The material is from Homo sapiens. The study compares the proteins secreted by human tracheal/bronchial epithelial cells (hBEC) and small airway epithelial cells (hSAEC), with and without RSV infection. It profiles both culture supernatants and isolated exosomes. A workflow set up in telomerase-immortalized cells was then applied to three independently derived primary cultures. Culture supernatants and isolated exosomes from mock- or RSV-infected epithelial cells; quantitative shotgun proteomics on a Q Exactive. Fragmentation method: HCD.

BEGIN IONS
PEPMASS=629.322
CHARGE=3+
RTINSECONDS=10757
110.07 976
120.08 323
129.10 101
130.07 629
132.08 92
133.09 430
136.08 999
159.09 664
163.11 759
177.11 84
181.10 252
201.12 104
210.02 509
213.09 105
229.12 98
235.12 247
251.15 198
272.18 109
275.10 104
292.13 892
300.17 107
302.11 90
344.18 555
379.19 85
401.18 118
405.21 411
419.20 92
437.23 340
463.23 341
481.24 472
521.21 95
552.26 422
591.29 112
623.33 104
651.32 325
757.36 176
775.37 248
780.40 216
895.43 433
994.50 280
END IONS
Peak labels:
344.18 → y(3)
481.24 → y(4)
780.40 → y(6)
895.43 → y(7)
994.50 → y(8)
292.13 → b(2)
405.21 → b(3)
591.29 → b(4)
229.12 → y(2)-H2O
463.23 → y(4)-H2O
275.10 → b(2)-NH3
775.37 → b(6)-H2O
201.12 → internal TV
213.09 → internal PD
235.12 → internal HP
251.15 → internal IH
272.18 → internal IW-CO
300.17 → internal IW
302.11 → internal DW
401.18 → internal VDW
437.23 → internal WIH
552.26 → internal DWIH
110.07 → imm(H)
136.08 → imm(Y)
159.09 → imm(W)
Putative peptide: YQIWTTVVDWIHPDL
Est. probability: 99%
Modified residues: none
Calculated monoisotopic mass: 1884.9410 Da
Matched intensity: 68%
Protein's organism: Homo sapiens
Precursor neutral mass: 1884.944 Da